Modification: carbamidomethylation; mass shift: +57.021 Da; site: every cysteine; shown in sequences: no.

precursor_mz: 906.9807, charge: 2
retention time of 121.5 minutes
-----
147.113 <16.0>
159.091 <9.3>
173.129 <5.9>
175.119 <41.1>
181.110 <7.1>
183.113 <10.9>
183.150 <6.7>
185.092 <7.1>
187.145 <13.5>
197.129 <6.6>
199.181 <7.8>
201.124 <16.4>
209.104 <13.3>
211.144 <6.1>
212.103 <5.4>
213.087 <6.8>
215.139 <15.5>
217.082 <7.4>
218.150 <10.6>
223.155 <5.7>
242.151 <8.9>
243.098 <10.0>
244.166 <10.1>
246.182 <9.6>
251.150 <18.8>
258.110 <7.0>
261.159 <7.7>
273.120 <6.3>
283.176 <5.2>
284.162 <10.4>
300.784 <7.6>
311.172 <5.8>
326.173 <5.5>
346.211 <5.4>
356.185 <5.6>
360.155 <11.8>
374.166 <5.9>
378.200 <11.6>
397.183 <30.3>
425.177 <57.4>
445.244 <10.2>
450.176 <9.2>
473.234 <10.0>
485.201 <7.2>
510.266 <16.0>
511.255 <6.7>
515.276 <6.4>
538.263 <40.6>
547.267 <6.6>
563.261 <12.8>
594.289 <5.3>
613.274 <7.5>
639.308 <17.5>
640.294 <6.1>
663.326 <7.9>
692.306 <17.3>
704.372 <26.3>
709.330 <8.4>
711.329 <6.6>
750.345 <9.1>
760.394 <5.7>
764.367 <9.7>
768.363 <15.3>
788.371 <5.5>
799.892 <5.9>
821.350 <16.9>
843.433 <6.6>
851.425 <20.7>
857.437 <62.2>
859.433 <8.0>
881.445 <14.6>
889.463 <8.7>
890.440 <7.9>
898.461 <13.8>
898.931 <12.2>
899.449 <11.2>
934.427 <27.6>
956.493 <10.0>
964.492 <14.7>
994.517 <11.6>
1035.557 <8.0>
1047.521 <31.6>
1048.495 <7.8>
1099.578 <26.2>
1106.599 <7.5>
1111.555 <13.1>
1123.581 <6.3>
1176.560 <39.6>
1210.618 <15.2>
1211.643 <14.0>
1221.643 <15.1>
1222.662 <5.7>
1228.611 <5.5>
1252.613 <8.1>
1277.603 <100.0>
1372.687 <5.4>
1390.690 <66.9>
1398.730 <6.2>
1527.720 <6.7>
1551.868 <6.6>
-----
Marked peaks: 147.113 is y1 | 183.150 is a2 | 211.144 is b2 | 246.182 is y2 | 326.173 is b3 | 445.244 is a4 | 473.234 is b4 | 515.276 is b9-H2O^2 | 663.326 is b11^2 | 898.461 is precursor-NH3^2 | 1099.578 is y9 | 1210.618 is b10
Sequence: LPDFIQPVHYDLEVK
Conf.: fairly confident, 90%
Modifications: none; Molecular formula: C86H129N19O24; Precursor error: +0.6 ppm; Explained intensity: 10%; Measured neutral mass: 1811.947 Da

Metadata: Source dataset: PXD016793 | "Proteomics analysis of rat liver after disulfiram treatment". The sample material stems from Rattus norvegicus. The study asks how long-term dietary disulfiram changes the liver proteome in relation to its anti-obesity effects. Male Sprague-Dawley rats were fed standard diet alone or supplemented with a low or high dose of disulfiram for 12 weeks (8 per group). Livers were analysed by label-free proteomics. Sample details: strain: Sprague-Dawley; material: liver; treatment: disulfiram; dose: 100 mg/kg body weight; medium: standard diet; time: 12 weeks. Proteins were cut into peptides with trypsin. The measurements used Q Exactive as the mass spectrometer and HCD for fragmentation.